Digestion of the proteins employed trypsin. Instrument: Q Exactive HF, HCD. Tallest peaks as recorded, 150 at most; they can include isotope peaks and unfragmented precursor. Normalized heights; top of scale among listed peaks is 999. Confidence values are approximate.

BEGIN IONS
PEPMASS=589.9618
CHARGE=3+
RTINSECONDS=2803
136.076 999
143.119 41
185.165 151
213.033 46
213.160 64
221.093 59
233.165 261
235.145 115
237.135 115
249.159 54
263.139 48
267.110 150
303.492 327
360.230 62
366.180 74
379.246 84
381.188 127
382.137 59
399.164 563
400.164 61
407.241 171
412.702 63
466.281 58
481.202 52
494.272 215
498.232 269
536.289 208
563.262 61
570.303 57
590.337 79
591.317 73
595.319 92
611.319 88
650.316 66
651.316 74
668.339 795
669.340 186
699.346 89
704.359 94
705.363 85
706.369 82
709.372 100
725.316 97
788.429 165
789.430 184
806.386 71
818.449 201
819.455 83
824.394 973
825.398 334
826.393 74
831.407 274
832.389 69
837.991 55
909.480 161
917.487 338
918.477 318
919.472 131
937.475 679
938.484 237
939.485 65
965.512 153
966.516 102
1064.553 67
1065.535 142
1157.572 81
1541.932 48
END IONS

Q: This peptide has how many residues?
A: 17 residues.

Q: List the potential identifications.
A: VGSHITGGDLYGLVHEN (0.99)

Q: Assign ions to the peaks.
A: 136.076 = Imm-Y, 824.394 = b9, 668.339 = y6, 937.475 = b10, 399.164 = y3, 825.398 = b9+i, 831.407 = y7, 498.232 = y4, 938.484 = b10+i, 494.272 = b5, 669.340 = y6+i, 407.241 = int GLVH, 909.480 = a10, 185.165 = int LV-28, 267.110 = int HE, 381.188 = b4, 237.135 = int VH, 709.372 = b8, 595.319 = b6, 611.319 = y5, 1157.572 = b12, 366.180 = int VHE, 651.316 = y6-17, 806.386 = y15^2, 650.316 = y6-18, 939.485 = b10+2i, 213.160 = int LV, 412.702 = b9^2, 400.164 = y3+i, 382.137 = y3-17, 221.093 = int YG, 466.281 = a5, 481.202 = y4-17

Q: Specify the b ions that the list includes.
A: b4, b5, b6, b8, b9, b10 and b12.

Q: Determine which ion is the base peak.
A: Peak at m/z 136.076, assigned Imm-Y: the immonium ion of tyrosine.

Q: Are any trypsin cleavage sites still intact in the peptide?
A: There are none.

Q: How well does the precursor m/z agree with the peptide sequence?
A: Computed m/z 589.9602, giving +2.7 ppm error.